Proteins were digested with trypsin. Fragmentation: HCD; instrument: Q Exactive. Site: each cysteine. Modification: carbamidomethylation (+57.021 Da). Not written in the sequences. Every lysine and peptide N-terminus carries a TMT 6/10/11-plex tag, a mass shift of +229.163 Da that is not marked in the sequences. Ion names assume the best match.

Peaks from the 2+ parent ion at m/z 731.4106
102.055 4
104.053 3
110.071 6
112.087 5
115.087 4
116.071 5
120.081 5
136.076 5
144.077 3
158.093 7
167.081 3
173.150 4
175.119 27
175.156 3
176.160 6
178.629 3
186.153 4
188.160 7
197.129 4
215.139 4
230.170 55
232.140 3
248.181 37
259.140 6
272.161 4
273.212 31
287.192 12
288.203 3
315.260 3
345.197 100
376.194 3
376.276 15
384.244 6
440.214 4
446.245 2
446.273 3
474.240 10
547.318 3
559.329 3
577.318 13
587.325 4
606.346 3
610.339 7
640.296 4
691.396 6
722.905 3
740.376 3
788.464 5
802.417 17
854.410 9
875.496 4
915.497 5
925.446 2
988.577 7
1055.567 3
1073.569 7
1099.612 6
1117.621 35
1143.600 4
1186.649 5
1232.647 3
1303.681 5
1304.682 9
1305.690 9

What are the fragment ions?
{"175.119": "y(1)", "446.273": "y(4)", "547.318": "y(5)", "788.464": "y(8)", "875.496": "y(9)", "988.577": "y(10)", "1117.621": "y(11)", "345.197": "b(1)", "474.240": "b(2)", "587.325": "b(3)", "802.417": "b(6)", "915.497": "b(7)", "1073.569": "b(9)", "1186.649": "b(10)", "158.093": "y(1)-NH3", "259.140": "y(2)-NH3", "1099.612": "y(11)-H2O", "1055.567": "b(9)-H2O", "446.245": "a(2)", "559.329": "a(3)", "197.129": "internal LT-H2O", "215.139": "internal LT", "272.161": "internal LTG", "102.055": "imm. E", "112.087": "imm. R-NH3", "230.170": "whole tag"}

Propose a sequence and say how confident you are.
N(deam)ELSGALTGLTR (confidence 99%)